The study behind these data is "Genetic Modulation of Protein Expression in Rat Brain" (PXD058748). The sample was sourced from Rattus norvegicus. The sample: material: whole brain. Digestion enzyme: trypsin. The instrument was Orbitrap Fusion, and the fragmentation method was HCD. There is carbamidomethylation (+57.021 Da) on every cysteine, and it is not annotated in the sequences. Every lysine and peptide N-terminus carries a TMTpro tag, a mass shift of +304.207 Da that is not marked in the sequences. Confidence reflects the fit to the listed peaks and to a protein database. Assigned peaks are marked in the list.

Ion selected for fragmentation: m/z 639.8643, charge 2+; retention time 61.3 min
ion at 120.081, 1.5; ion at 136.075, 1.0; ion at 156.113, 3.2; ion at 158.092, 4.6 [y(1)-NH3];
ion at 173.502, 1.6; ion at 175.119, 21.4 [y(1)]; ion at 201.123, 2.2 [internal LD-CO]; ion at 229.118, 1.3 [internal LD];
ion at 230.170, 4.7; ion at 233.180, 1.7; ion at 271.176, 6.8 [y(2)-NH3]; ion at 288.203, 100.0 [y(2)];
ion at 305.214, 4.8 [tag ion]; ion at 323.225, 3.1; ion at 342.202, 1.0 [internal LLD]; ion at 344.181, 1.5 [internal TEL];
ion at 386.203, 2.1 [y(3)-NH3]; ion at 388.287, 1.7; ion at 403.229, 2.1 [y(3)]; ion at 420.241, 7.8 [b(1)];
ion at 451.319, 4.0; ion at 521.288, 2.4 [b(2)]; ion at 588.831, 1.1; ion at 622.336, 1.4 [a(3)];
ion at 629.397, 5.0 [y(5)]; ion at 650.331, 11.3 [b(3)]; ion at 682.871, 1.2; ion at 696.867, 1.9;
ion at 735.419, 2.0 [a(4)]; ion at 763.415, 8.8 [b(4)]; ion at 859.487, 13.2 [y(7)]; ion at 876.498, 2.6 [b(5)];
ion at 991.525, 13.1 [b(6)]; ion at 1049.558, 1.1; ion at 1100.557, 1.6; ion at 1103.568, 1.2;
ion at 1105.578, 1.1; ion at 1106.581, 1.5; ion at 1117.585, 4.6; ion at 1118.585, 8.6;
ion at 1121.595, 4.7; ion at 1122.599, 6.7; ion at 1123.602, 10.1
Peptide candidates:
#1 DTELLDLR (confidence 0.99)
Modifications: only the fixed ones | Chemical formula: C49[13C]7H96N12[15N]2O19 | Theoretical neutral mass: 1277.7152 Da | Mass error: -0.9 ppm | Backbone bonds with an ion: 7 of 7 | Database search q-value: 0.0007 | Precursor neutral mass: 1277.714 Da